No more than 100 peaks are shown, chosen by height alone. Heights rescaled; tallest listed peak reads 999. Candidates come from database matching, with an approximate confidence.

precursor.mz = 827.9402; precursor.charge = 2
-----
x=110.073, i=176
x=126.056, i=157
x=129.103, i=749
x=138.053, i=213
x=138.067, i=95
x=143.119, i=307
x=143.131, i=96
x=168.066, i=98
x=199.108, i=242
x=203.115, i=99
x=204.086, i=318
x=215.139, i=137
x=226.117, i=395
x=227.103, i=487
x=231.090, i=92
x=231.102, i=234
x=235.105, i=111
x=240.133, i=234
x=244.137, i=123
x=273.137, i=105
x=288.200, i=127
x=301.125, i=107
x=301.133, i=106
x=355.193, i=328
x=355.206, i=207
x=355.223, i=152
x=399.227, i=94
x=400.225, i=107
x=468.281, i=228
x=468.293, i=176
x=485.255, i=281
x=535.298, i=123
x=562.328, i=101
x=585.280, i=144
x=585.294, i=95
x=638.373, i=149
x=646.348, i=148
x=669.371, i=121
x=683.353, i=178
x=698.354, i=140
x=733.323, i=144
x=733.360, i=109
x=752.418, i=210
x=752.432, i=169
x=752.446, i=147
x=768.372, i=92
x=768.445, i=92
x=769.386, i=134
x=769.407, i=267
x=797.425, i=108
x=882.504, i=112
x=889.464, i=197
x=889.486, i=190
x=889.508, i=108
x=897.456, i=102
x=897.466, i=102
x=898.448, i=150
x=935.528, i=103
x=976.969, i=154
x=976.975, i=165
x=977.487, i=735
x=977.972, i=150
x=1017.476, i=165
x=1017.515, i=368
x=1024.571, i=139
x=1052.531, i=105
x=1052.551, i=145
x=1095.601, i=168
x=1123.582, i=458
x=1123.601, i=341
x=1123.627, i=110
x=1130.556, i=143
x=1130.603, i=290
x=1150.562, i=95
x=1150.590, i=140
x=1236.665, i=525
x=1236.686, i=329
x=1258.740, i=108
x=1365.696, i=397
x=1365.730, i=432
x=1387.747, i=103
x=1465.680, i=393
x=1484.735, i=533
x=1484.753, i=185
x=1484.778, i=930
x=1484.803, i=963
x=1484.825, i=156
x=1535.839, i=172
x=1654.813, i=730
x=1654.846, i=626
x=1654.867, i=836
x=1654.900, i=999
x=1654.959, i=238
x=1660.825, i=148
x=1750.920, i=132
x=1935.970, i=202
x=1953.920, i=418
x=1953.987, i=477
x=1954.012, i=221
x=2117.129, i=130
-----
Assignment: AVPEKIGQVHYALET - 90%
Mods: none; Chemical formula: C75H119N19O23; Share of listed intensity explained: 15%; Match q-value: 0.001; Protein: Leucyl-cystinyl aminopeptidase (LNPEP, Q9UIQ6); Organism: Homo sapiens; Measured neutral mass: 1653.866 Da
Interpreted peaks: 733.360 y6, 1017.515 y9, 1130.603 y10, 1387.747 y12, 1484.778 y13, 1535.839 b14, 231.102 y2-H2O, 143.119 a2, 1654.900 prec, 110.073 imm(H)

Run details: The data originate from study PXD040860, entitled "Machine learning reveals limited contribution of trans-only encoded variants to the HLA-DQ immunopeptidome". Sample organism: Homo sapiens. The sample: run type: fraction series; strain: IHW09090; material: HLA-homozygous B lymphoblastoid cells; medium: RPMI with 15% fetal bovine serum and sodium pyruvate; extract: HLA-DQ-bound peptides (SPVL3 antibody affinity eluate); fraction: RP-HPLC fraction 20. Undigested sample; no protease applied. Source instrument: TripleTOF 5600.